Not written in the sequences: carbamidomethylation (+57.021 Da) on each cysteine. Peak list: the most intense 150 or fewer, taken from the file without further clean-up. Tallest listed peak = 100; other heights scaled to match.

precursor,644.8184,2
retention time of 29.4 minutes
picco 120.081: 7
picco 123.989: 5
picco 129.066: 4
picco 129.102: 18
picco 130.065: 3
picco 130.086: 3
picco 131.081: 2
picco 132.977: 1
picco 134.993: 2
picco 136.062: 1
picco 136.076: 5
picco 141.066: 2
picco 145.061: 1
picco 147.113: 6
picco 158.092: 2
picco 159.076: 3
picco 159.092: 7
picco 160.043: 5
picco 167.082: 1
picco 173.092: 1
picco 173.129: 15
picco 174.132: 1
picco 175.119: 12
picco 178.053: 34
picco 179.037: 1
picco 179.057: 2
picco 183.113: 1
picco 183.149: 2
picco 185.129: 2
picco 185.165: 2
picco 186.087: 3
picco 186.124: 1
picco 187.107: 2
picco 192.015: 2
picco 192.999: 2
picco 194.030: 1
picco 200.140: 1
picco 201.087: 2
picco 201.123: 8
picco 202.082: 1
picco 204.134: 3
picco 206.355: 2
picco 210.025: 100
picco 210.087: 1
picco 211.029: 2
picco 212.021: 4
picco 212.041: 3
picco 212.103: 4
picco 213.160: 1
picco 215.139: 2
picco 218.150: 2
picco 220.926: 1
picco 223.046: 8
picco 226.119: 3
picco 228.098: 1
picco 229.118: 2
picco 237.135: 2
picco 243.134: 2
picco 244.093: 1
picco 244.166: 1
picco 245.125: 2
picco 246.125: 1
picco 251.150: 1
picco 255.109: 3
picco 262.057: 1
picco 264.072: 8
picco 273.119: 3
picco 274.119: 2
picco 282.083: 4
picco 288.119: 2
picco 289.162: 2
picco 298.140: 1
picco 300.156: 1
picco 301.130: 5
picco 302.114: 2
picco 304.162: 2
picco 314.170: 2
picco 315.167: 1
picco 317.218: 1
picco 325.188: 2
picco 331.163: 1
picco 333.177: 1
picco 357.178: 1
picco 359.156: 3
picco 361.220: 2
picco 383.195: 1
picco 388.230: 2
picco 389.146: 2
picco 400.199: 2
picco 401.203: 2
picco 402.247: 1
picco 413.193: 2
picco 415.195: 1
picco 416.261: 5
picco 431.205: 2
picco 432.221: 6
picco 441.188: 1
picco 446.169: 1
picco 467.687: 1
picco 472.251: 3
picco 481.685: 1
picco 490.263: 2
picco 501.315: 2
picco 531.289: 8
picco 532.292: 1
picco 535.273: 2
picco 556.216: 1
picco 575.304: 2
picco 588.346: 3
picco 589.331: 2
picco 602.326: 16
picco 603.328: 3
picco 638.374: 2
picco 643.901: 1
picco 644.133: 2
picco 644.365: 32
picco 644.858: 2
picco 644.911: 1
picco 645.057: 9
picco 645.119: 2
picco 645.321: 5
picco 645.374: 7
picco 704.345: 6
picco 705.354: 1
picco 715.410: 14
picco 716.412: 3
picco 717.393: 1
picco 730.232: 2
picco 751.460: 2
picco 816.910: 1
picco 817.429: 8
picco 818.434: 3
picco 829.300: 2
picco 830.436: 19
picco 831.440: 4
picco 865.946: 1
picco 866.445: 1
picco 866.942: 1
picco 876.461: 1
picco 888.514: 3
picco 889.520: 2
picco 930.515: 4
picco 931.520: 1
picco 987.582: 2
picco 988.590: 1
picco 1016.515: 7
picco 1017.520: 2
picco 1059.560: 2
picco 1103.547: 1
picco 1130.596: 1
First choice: AGGSWDLAVQER (99%)
Mods: none
Theoretical neutral mass: 1287.6208 Da
Share of listed intensity explained: 21%
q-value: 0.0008
Source protein: Carboxypeptidase N subunit 2 (CPN2, P22792)
Protein positions: 464-475
Organism: Homo sapiens
Residues whose order the peaks leave open: A1-G2
Labelled peaks:
ion	m/z
b2	129.066
a3	158.092
Imm-W	159.092
y1	175.119
b3	186.087
int(GGS)	202.082
a4	245.125
b4-H2O	255.109
b4	273.119
int(DLA)	300.156
y2	304.162
int(VQE)	357.178
int(SWD)	389.146
y3-NH3	415.195
y3	432.221
b5-H2O	441.188
int(GSWD)	446.169
y4	531.289
y4 iso1	532.292
b6-H2O	556.216
y5	602.326
y5 iso1	603.328
y6	715.410
y6 iso1	716.412
y7	830.436
y7 iso1	831.440
y8	1016.515
y8 iso1	1017.520
y9	1103.547
Probably mixed in: ASAELIEEEVAK/2 at m/z 644.83, with y1 147.113, b2 159.076, y2 218.150, y3 317.218, b4 359.156, y5 575.304, y6 704.345, y7 817.429, y8 930.515, y9 1059.560, y10 1130.596

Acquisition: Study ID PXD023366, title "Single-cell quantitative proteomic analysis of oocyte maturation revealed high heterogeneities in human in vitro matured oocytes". Source species: Homo sapiens. Sample details: material: oocyte (single cell); time: metaphase II; treatment: in vitro maturation. Proteolysis: trypsin. Instrument and fragmentation method: Q Exactive HF, HCD.